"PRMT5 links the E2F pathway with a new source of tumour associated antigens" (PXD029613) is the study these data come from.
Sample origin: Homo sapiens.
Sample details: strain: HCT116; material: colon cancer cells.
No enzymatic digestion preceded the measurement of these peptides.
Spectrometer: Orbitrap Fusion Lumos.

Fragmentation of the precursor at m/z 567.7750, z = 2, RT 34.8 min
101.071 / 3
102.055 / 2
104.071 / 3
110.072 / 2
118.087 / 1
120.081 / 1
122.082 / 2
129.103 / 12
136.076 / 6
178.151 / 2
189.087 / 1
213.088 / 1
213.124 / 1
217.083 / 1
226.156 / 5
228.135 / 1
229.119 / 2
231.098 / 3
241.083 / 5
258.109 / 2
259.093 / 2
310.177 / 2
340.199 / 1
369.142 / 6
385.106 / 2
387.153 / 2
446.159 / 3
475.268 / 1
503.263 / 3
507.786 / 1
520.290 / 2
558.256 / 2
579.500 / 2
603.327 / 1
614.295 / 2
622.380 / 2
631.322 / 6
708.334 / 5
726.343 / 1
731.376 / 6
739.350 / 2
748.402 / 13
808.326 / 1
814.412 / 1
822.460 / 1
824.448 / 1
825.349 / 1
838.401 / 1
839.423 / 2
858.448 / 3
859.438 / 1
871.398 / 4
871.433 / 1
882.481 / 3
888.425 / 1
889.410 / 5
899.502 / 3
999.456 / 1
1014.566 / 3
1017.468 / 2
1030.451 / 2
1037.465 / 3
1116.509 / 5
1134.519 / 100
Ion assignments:
mz,ion
748.402,y6
369.142,b3-H2O
136.076,immonium Y
731.376,y6-NH3
631.322,internal PKNYQ
708.334,b6-H2O
241.083,b2-H2O
889.410,b7
871.398,b7-H2O
101.071,immonium Q
503.263,internal PKNY
231.098,a2
229.119,y2-NH3
259.093,b2
1017.468,b8
387.153,b3
102.055,a1
118.087,y1
228.135,y2-H2O
999.456,b8-H2O
340.199,internal PKN
726.343,b6
859.438,y7-NH3
Proposed peptide: EEQPKNYQV (0.99)
Modified residues: none | Molecular formula: C49H75N13O18 | Bond coverage: 5 of 8 | From protein: Protein farnesyltransferase/geranylgeranyltransferase type-1 subunit alpha (FNTA, P49354) | Protein positions: 160-168 | Precursor neutral mass: 1133.535 Da | Residues whose order the peaks leave open: P4-N6